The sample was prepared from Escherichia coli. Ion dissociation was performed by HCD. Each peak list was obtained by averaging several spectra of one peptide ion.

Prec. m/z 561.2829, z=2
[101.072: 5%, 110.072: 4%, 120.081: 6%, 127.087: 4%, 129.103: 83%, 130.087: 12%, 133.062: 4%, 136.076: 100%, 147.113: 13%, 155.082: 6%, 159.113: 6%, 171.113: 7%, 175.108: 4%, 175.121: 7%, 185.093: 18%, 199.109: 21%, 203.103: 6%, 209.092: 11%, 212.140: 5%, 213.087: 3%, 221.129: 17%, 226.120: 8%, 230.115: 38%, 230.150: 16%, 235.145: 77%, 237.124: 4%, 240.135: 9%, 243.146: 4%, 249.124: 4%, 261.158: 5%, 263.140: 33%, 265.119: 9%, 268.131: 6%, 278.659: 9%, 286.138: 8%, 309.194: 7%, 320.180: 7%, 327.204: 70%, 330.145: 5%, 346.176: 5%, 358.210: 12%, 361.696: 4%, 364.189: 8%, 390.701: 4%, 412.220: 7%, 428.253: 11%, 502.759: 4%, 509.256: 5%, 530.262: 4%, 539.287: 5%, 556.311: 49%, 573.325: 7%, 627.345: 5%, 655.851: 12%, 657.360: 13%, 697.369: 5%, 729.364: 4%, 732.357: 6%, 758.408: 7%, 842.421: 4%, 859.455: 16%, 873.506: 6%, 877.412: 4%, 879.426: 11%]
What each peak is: y1 +K (147.11), y3 +GG (261.16), y7 (732.36), y8 +F (879.43), b2 +NK (243.15), y1-H2O (129.10), y1-NH3 (130.09), b2-NH3 (226.12), imm. Q (101.07), imm. F (120.08)
Leading candidate: NKFQDEVGGK - strong, 90%
Mods: none
Share of listed intensity explained: 18%
From protein: NADH-quinone oxidoreductase subunit G (nuoG, P33602)
Position in protein: 766-775